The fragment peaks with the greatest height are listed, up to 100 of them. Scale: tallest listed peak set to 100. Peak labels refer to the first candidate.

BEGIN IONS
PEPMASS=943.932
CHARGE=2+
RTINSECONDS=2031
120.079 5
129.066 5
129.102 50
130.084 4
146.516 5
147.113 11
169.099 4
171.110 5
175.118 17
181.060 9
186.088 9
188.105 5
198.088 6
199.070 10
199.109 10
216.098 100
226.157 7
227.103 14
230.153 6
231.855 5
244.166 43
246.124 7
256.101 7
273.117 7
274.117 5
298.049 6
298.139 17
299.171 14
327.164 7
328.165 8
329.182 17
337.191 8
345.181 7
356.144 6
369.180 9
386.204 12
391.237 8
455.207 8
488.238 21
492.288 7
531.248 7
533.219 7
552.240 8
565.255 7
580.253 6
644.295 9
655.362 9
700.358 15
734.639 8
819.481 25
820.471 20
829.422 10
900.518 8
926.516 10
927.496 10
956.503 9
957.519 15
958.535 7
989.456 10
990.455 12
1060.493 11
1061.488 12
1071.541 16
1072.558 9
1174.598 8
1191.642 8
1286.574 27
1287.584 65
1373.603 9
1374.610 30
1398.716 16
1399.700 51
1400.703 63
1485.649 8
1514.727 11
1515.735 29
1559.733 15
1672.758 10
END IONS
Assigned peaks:
| m/z | ion |
|---|---|
| 147.113 | y(1) |
| 244.166 | y(2) |
| 391.237 | y(3) |
| 492.288 | y(4) |
| 829.422 | y(7) |
| 989.456 | y(8) |
| 1060.493 | y(9) |
| 1286.574 | y(11) |
| 1373.603 | y(12) |
| 216.098 | b(2) |
| 329.182 | b(3) |
| 386.204 | b(4) |
| 129.102 | y(1)-H2O |
| 130.084 | y(1)-NH3 |
| 226.157 | y(2)-H2O |
| 198.088 | b(2)-H2O |
| 199.070 | b(2)-NH3 |
| 369.180 | b(4)-NH3 |
| 188.105 | a(2) |
| 273.117 | GQS internal |
| 298.139 | PEA internal |
| 299.171 | QLG internal |
| 120.079 | imm(F) |
| 990.455 | y(8) isotope |
| 1061.488 | y(9) isotope |
Candidate: SQLGQSPEAC(+57.02)SSYTFPK
Assignment confidence: near certain
Lower-ranked matches: none found
Elemental formula: C81H123N21O29S
Calculated monoisotopic mass: 1885.8516 Da
Neutral mass: 1885.849 Da
Specificity: one end was not made by the enzyme

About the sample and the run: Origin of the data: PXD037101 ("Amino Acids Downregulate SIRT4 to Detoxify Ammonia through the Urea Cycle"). Origin (species): Mus musculus. The sample: material: liver; extract: carbamyl-lysine peptide immunoenrichment. The protein sample was treated with trypsin for digestion. Instrument: Orbitrap Fusion Lumos, HCD.